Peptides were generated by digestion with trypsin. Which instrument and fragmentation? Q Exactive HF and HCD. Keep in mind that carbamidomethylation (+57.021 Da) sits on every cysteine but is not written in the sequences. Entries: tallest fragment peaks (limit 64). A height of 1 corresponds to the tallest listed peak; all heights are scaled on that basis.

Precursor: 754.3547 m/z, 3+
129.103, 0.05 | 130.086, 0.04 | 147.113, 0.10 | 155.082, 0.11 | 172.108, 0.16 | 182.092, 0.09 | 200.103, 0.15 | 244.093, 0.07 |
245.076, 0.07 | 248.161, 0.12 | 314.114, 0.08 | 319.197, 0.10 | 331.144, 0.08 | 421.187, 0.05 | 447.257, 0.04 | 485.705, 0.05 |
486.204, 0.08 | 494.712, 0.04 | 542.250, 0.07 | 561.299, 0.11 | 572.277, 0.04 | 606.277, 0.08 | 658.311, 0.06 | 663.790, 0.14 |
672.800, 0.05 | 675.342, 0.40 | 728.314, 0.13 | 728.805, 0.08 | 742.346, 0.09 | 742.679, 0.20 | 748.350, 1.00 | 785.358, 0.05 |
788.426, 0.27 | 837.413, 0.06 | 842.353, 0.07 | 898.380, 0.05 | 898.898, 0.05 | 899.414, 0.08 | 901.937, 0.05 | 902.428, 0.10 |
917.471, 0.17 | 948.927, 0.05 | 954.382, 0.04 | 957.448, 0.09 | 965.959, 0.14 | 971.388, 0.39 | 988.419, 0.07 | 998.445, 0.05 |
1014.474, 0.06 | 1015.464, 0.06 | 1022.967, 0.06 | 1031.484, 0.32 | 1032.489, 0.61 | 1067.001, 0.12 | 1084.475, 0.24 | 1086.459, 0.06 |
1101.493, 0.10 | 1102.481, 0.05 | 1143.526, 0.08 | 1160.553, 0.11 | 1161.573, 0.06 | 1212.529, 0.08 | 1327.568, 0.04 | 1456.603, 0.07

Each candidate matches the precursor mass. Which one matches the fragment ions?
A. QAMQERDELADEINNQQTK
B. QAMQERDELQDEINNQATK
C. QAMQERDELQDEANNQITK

Answer: B
Series b and y, matched ions: 13 for A, 21 for B and 17 for C.

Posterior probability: 99%
Annotation:
- 147.11: y1
- 248.16: y2
- 319.20: y3
- 447.26: y4
- 561.30: y5
- 675.34: y6
- 788.43: y7
- 917.47: y8
- 1032.49: y9
- 1160.55: y10
- 837.41: y14²⁺
- 901.94: y15²⁺
- 965.96: y16²⁺
- 1031.48: y17²⁺
- 1067.00: y18²⁺
- 200.10: b2
- 331.14: b3
- 988.42: b8
- 494.71: b8²⁺
- 1101.49: b9
- 672.80: b11²⁺
- 129.10: y1-H2O
- 130.09: y1-NH3
- 658.31: y6-NH3
- 1015.46: y9-NH3
- 1143.53: y10-NH3
- 957.45: y16-NH3²⁺
- 1022.97: y17-NH3²⁺
- 182.09: b2-H2O
- 314.11: b3-NH3
- 842.35: b7-NH3
- 421.19: b7-H2O²⁺
- 971.39: b8-NH3
- 485.71: b8-H2O²⁺
- 486.20: b8-NH3²⁺
- 1084.48: b9-NH3
- 542.25: b9-H2O²⁺
- 1212.53: b10-NH3
- 606.28: b10-H2O²⁺
- 1327.57: b11-NH3
- 663.79: b11-H2O²⁺
- 1456.60: b12-NH3
- 728.31: b12-H2O²⁺
- 728.81: b12-NH3²⁺
- 898.90: b15-H2O²⁺
- 998.45: b17-H2O²⁺
- 172.11: a2
- 748.35: prec-H2O³⁺
- 244.09: int. QD
- 245.08: int. DE